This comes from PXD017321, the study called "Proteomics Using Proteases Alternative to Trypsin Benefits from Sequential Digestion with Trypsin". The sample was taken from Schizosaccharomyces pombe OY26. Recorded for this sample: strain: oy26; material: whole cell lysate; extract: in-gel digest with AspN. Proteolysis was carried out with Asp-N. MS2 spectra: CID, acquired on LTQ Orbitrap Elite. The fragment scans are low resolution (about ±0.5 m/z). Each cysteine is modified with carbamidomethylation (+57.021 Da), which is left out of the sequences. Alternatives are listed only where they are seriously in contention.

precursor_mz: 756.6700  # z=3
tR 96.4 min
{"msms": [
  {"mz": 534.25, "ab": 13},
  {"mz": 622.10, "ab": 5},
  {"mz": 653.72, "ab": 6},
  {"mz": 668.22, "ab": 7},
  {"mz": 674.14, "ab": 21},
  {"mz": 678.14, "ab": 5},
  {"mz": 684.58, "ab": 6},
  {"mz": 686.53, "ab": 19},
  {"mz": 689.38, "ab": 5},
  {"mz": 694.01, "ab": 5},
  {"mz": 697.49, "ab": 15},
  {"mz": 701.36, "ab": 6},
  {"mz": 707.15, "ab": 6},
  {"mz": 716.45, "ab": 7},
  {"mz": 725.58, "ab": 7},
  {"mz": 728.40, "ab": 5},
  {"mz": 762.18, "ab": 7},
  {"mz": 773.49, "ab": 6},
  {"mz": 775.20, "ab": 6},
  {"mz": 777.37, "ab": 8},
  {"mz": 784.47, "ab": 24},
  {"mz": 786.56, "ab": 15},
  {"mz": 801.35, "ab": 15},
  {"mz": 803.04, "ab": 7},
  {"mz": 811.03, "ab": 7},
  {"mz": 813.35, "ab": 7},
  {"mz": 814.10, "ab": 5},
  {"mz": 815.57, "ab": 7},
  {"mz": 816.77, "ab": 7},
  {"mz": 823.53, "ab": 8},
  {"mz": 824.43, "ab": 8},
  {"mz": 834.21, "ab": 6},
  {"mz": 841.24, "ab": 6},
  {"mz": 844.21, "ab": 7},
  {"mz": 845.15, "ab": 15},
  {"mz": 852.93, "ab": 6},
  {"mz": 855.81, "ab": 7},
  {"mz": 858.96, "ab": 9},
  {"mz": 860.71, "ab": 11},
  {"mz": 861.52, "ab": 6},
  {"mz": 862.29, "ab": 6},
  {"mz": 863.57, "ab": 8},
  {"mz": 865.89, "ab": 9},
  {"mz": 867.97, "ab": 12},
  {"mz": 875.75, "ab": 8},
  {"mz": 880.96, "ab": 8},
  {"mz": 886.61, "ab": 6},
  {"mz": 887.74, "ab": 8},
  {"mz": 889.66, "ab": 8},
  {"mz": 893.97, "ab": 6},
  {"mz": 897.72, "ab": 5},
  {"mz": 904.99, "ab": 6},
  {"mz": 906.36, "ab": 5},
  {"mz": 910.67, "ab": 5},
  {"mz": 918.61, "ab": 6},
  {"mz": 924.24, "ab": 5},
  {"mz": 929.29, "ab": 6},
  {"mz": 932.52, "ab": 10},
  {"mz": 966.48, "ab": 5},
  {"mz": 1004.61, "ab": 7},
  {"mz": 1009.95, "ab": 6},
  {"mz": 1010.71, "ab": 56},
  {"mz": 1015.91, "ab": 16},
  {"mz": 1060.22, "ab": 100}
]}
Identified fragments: y5 (697.49) | y6 +S (784.47) | b7 (966.48) | b10++ +FEE (686.53) | b12++ +LS (786.56) | b15++ +YER (1010.71) | b15+++ (674.14) | b16++ +V (1060.22) | b4 or y4 (534.25) | b13-H2O++ or y13-H2O++ (858.96) | b13++ or y13++ (867.97) | b14++ or y14++ (932.52)
Proposed peptide: DECERLYFEELSYERVM [99%]
Modifications: only the fixed ones; Chemical formula: C98H146N24O34S2; Precursor mass error: +0.3 ppm; Share of listed intensity explained: 45%; Bond coverage: 6 of 16; Protein: Carbamoyl phosphate synthase arginine-specific large chain, mitochondrial (arg4, O94313); Location: 680-696